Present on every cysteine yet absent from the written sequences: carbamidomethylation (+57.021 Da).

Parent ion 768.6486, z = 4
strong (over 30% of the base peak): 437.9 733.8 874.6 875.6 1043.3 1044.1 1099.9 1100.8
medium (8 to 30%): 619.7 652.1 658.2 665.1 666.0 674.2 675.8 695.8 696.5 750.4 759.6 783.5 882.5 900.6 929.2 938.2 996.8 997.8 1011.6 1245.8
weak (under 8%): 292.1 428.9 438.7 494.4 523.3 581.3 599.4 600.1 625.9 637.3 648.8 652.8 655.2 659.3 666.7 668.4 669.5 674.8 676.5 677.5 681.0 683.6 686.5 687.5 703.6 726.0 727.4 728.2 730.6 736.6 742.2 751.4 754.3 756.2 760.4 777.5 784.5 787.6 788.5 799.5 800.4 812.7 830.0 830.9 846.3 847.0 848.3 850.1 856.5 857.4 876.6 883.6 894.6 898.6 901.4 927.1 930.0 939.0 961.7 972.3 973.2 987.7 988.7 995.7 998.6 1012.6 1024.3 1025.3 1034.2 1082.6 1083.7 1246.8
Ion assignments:
y6: 676.5
y7 +T: 777.5
y8 +P: 874.6
y9 +L: 987.7
b18²⁺: 938.2
b19³⁺ +P: 658.2
b20²⁺ +L: 1043.3
b20³⁺: 695.8
b21²⁺ +L: 1099.9
y7-H2O: 759.6
b18-H2O²⁺: 929.2
b21³⁺ or y20³⁺: 733.8
y8 isotope: 875.6
y9 isotope: 988.7
Peptide candidates:
1. LYSAGGKPVFSHGEVEESPLLPTGPEVFK: 0.90
Modifications: none | Molecular formula: C142H215N33O43 | Calculated monoisotopic mass: 3070.5652 Da | Intensity explained: 46% | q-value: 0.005 | Protein: Cupin type-2 domain-containing protein (CHLRE_06g290000v5, A0A2K3DQ72) | Protein positions: 180-208 | Protein's organism: Chlamydomonas reinhardtii | Precursor neutral mass: 3070.565 Da | Residues whose order the peaks leave open: L1-S18, G24-K29

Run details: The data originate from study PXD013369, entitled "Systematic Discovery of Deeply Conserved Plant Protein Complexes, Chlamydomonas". The specimen is from Chlamydomonas reinhardtii. The sample: run type: fraction series; strain: UTEX 2337 (cell wall-less); material: whole cells; extract: nuclear extract (CelLytic PN kit); method: size exclusion fractionation (BioSep-SEC-s4000), Orbitrap Fusion; fraction: 27. The protein sample was treated with trypsin for digestion. The fragment scans are low resolution (about ±0.5 m/z).